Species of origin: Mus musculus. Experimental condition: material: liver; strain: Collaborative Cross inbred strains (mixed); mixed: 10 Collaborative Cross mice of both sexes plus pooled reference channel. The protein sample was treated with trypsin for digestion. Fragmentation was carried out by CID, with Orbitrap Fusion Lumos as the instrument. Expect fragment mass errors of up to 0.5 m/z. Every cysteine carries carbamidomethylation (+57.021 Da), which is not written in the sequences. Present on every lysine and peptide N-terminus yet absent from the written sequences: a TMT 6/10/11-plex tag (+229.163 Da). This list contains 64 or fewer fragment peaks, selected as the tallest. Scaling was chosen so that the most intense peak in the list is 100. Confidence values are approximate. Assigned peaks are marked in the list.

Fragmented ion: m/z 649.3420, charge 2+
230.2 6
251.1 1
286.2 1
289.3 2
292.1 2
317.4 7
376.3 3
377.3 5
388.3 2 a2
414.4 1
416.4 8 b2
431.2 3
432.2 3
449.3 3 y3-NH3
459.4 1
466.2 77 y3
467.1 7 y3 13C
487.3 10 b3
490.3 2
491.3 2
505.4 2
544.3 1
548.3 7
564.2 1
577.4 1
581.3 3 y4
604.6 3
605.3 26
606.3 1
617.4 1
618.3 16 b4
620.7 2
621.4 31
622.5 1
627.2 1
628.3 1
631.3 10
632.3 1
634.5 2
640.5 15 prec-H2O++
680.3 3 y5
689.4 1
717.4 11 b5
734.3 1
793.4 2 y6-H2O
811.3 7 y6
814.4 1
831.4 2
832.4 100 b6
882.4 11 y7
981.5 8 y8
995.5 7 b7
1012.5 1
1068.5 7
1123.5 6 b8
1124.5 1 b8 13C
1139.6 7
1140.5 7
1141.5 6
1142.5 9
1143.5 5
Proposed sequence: SVAMVDYQR 99%
Modifications: only the fixed ones
Elemental formula: C53[13C]4H93N14[15N]O17S
Explained intensity: 63%
Cleavages seen: 8 of 8
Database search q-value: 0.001
Observed mass: 1296.669 Da